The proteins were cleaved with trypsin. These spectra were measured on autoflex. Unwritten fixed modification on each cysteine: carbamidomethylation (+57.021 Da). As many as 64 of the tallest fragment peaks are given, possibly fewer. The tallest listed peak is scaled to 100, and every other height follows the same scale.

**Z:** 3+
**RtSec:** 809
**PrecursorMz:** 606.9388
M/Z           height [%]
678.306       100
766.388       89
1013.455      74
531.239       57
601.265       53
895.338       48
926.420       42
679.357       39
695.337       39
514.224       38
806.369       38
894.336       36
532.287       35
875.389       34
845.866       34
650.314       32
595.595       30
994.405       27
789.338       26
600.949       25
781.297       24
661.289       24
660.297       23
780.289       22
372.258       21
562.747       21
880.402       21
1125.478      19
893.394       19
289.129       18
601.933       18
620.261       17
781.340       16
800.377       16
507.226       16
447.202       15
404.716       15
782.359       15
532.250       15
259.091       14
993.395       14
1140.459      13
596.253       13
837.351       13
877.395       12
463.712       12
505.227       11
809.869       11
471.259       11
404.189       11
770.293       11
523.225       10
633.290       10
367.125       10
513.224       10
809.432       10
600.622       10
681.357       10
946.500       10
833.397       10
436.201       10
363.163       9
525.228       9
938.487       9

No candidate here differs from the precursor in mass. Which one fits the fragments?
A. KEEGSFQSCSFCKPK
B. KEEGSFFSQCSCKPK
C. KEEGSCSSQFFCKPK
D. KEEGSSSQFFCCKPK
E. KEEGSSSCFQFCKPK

Candidate A.

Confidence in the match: high, 99%
Matched peaks: y3 (372.258) | y4 (532.287) | y5 (679.357) | y6 (766.388) | y7 (926.420) | y7++ (463.712) | y8 (1013.455) | y8++ (507.226) | y13++ (781.340) | y14++ (845.866) | b5 (531.239) | b6 (678.306) | b7 (806.369) | b8 (893.394) | b8++ (447.202) | b10 (1140.459) | y9-NH3++ (562.747) | y14-NH3++ (837.351) | b5-H2O (513.224) | b6-H2O (660.297) | b7-NH3 (789.338) | b8-H2O (875.389) | a6 (650.314) | precursor-NH3+++ (601.265) | int. EE (259.091) | int. CK (289.129) | int. SFQ (363.163) | int. FCK (436.201)
Further peaks fit a co-eluting peptide: AFVNCDENSR, charge 2, m/z 606.26; its peaks: y5 (620.261) | y6 (780.289) | y7 (894.336) | y8 (993.395)